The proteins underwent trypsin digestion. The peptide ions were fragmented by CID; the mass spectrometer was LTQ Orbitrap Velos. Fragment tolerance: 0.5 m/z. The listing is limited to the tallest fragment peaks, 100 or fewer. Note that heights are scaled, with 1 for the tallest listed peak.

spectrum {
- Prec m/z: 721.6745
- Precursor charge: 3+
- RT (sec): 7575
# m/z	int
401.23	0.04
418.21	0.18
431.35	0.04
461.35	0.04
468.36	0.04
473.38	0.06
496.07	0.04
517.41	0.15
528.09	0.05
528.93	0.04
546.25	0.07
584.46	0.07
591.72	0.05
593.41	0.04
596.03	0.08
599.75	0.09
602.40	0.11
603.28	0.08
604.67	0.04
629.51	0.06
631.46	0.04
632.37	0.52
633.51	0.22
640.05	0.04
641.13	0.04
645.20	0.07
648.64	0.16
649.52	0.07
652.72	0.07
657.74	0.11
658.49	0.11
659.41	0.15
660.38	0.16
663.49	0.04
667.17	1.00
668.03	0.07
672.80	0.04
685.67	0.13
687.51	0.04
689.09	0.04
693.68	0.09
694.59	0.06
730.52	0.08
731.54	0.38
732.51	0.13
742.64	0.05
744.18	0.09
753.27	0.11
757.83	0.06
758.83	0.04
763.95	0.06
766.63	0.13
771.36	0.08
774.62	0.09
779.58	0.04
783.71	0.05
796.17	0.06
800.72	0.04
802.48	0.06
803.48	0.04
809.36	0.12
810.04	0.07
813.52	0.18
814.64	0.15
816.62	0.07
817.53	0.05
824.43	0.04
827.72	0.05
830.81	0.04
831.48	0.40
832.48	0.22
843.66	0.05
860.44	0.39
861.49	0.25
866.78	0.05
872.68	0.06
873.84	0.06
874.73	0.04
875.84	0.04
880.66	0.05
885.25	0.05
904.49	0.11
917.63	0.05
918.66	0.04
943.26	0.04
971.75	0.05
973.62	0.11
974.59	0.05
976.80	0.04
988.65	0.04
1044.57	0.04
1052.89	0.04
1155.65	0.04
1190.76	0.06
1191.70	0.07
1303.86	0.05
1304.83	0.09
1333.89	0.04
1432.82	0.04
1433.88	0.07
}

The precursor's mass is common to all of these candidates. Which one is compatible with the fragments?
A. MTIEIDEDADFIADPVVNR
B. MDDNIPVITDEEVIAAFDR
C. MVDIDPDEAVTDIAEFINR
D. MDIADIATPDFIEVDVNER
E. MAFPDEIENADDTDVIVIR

D; MDIADIATPDFIEVDVNER. b and y ions matched to peaks: 3 for A, 1 for B, 2 for C, 19 for D and 1 for E.

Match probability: 90%
Peaks accounted for: y11^2 at 667.17, y5 at 632.37, b8 at 831.48, y7 at 860.44, y6 at 731.54, y7+i at 861.49, y5+i at 633.51, b8+i at 832.48, y3 at 418.21, b8-18 at 813.52, b6 at 659.41, y4 at 517.41, y6+i at 732.51, b14^2 at 766.63, y14^2 at 809.36, y13^2 at 753.27, y8 at 973.62, y13-18^2 at 744.18, b7 at 730.52, b5 at 546.25, y12 at 1433.88, b11 at 1190.76, b12 at 1303.86, y8+i at 974.59, y3-17 at 401.23, b13 at 1432.82, b4 at 431.35